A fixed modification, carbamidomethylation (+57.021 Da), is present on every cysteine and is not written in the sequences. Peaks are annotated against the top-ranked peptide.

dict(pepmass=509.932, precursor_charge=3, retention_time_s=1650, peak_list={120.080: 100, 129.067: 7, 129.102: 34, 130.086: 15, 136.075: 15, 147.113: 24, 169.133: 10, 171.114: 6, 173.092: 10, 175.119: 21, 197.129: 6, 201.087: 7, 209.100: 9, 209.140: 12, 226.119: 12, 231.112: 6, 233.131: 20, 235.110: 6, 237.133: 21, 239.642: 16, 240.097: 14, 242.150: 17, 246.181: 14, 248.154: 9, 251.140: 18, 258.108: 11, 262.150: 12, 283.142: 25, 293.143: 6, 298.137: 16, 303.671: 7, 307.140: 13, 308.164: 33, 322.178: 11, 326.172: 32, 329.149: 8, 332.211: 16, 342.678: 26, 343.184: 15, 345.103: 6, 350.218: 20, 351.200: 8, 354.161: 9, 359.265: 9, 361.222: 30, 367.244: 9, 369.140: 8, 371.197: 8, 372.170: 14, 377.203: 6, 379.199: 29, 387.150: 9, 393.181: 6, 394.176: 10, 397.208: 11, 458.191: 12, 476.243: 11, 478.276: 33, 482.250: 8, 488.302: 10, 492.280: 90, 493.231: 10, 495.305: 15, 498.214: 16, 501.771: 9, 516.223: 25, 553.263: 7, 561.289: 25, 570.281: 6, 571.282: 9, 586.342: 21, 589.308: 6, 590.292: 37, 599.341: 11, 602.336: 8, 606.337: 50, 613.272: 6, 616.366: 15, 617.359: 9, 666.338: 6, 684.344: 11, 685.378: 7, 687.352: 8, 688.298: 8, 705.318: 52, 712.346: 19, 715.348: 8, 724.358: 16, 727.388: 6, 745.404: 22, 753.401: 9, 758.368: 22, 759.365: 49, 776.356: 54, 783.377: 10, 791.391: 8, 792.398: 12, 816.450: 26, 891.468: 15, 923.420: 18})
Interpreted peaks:
m/z 120.080: F immonium
m/z 129.102: y1-H2O+
m/z 130.086: y1-NH3+
m/z 147.113: y1+
m/z 235.110: b2+
m/z 246.181: y2+
m/z 298.137: b6-H2O++
m/z 307.140: b6++
m/z 354.161: b3-H2O+
m/z 359.265: y3+
m/z 369.140: internal-EQE-H2O
m/z 372.170: b3+
m/z 387.150: internal-EQE
m/z 397.208: internal-PVAE
m/z 458.191: internal-AEQE
m/z 488.302: y4+
m/z 498.214: b5-H2O+
m/z 516.223: b5+
m/z 599.341: y5-NH3+
m/z 613.272: b6+
m/z 616.366: y5+
m/z 684.344: a7+
m/z 712.346: b7+
m/z 727.388: y6-H2O+
m/z 745.404: y6+
m/z 783.377: b8+
m/z 816.450: y7+
Putative peptide: SFHSGPVAEQEIVK (99%)
Explained intensity: 28% | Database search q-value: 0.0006 | Source protein: Indolethylamine N-methyltransferase (Inmt, P40936) | Residues: 27-40 | Protein's organism: Mus musculus | Observed mass: 1526.774 Da

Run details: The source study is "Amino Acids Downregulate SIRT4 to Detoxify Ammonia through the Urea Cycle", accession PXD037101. Organism(s): Mus musculus. Conditions of this sample: material: liver; extract: carbamyl-lysine peptide immunoenrichment. Proteins were digested with trypsin. Mass spectrometer Orbitrap Fusion Lumos, fragmentation HCD.